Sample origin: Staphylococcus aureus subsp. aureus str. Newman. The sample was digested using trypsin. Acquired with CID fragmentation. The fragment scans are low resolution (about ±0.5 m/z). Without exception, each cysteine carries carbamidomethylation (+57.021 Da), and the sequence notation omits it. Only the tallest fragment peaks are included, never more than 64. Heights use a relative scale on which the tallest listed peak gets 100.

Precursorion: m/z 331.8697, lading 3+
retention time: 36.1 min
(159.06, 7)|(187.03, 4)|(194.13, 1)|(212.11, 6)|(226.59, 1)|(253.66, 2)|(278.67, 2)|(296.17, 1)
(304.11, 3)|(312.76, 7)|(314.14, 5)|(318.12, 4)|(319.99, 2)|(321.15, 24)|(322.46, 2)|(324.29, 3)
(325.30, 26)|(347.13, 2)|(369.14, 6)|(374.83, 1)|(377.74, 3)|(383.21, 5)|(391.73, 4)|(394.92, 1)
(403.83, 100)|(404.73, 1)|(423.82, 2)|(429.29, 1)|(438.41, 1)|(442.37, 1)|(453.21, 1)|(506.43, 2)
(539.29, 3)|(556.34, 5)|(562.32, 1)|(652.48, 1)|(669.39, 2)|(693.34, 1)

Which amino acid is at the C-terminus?
Lysine (K)

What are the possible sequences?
{"FR[Label:13C(6)15N(4)]QNLLGK[Label:13C(6)15N(2)]": "99%"}

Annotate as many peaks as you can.
212.11 y2+ | 314.14 b2+ | 325.30 y3+ | 391.73 b6++ | 539.29 b4-NH3+ | 556.34 b4+ | 669.39 b5+

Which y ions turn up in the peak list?
y2 and y3.

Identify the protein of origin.
DNA-directed RNA polymerase subunit beta' (rpoC, P0C1T4), residues 327 to 334 (other genes whose proteins hold it: 2).